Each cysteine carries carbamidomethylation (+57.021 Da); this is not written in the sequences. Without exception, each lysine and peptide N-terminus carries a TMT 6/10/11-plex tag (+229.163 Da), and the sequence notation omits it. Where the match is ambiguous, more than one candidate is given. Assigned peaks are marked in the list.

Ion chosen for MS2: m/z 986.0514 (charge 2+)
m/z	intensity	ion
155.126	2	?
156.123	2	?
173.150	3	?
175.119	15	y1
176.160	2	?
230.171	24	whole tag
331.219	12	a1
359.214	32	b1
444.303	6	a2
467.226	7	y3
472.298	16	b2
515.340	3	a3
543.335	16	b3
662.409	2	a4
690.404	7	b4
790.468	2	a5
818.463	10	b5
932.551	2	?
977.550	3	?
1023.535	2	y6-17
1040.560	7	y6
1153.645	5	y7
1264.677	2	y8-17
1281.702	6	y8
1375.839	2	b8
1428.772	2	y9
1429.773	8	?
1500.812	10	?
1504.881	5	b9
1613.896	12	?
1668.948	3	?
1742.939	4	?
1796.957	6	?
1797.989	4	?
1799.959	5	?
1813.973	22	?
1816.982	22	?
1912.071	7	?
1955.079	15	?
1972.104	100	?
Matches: {"ELAFQISKEYER": "high"}
Modified residues: only the fixed ones
Intensity explained: 44%
Backbone bonds with an ion: 9 of 11
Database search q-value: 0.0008
Order taken from the database: S7-K8, Y10-E11

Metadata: The sample was sourced from Homo sapiens. Conditions of this sample: strain: iPSC line with NKX2-1 GFP and SFTPC tdTomato reporters; material: iPSC-derived alveolar epithelial type 2 cells; genotype: doxycycline-inducible KRAS G12D in AAVS1; extract: whole proteome; tmt mix: doxycycline vs vehicle. Enzyme: trypsin. Measured on Q Exactive HF-X. These are deconvoluted peaks, so an ion of higher charge, the precursor included, can appear at its 1+ m/z.